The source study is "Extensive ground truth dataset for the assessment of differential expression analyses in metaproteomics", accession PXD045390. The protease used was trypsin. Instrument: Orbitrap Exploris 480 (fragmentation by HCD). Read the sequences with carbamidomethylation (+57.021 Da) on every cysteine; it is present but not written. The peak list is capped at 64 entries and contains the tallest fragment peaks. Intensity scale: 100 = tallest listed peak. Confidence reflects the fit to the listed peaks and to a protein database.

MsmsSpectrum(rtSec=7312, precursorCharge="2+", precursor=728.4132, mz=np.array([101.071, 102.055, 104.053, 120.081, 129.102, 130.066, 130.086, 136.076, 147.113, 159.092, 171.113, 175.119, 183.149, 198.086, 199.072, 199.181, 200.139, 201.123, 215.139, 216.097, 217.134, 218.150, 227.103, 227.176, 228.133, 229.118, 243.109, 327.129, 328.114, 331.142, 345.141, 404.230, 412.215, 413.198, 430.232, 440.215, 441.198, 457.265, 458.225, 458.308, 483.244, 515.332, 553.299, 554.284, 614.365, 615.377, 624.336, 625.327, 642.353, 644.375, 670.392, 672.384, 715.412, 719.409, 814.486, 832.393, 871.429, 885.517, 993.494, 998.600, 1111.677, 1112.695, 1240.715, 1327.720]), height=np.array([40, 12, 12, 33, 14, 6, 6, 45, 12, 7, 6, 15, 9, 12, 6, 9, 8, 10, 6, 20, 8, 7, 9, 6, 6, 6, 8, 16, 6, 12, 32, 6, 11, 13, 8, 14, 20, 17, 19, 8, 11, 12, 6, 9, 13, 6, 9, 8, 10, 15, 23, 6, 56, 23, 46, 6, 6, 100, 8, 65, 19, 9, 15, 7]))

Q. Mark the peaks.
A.
175.119 y1
515.332 y5
644.375 y6
715.412 y7
814.486 y8
885.517 y9
998.600 y10
1111.677 y11
1240.715 y12
216.097 b2
345.141 b3
458.225 b4
642.353 b6
198.086 b2-H2O
199.072 b2-NH3
327.129 b3-H2O
328.114 b3-NH3
440.215 b4-H2O
441.198 b4-NH3
553.299 b5-H2O
554.284 b5-NH3
624.336 b6-H2O
625.327 b6-NH3
101.071 a1
430.232 a4
719.409 precursor-H2O++
171.113 internal-AV
199.181 internal-II-CO
227.176 internal-II
102.055 imm E

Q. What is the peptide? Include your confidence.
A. QSEIIAVAEAVLGR
Conf.: confident

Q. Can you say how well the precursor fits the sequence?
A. The mass error is +1.8 ppm, as the calculated m/z is 728.4119.

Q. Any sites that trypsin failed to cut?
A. There are none.

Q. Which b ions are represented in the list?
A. b2, b3, b4 and b6.

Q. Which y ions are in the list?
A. y1, y5, y6, y7, y8, y9, y10, y11 and y12.